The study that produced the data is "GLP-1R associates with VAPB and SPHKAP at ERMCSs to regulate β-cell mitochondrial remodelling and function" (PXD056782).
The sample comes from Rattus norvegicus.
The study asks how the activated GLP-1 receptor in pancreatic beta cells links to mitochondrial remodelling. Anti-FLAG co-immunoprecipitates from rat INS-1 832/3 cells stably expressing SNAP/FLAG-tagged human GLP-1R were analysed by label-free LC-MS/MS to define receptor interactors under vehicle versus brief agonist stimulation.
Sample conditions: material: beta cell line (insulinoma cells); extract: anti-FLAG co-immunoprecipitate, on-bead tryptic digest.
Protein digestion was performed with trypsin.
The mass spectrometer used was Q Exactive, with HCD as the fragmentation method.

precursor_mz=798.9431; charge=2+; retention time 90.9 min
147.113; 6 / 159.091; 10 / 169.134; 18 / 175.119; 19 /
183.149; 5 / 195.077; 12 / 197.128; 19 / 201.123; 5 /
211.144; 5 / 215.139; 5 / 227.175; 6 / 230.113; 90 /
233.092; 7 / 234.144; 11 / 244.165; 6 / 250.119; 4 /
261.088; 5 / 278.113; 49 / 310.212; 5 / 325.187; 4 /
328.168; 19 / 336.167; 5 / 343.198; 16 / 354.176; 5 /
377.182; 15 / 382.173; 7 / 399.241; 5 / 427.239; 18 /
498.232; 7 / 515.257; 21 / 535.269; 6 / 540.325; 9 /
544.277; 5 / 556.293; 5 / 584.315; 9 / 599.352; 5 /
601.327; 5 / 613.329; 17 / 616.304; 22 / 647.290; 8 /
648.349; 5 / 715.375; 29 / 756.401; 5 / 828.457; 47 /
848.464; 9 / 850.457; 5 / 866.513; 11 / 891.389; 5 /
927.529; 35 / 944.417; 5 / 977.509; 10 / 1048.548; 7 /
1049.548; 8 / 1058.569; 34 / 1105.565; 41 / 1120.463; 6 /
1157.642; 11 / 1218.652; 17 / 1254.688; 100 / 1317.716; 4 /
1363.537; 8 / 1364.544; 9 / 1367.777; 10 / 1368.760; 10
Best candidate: TQLPVMVIVTPQDR (0.99)
PTMs: none
Chemical formula: C70H121N19O21S
Precursor mass error: +0.7 ppm
Explained intensity: 59%
Cleavages seen: 10 of 13
Precursor neutral mass: 1595.872 Da
Residues the ladder does not order: T1-Q2, P11-D13
Peak identities:
  169.134 int PV-CO
  175.119 y1
  183.149 int LP-CO
  197.128 int PV
  201.123 int VT
  211.144 int LP
  230.113 b2
  310.212 int LPV
  325.187 b3-H2O
  328.168 int PVM
  343.198 b3
  427.239 int PVMV
  498.232 y4-NH3
  515.257 y4
  540.325 int PVMVI
  616.304 y5
  715.375 y6
  828.457 y7
  927.529 y8
  1058.569 y9
  1157.642 y10
  1254.688 y11
  1367.777 y12
Probable co-eluting peptide: YNVLGAETVLTQMR (2+), giving b2 278.113, b3 377.182, y4 535.269, y5 648.349, y7 848.464, y8 977.509, y9 1048.548, y10 1105.565, y11 1218.652, y12 1317.716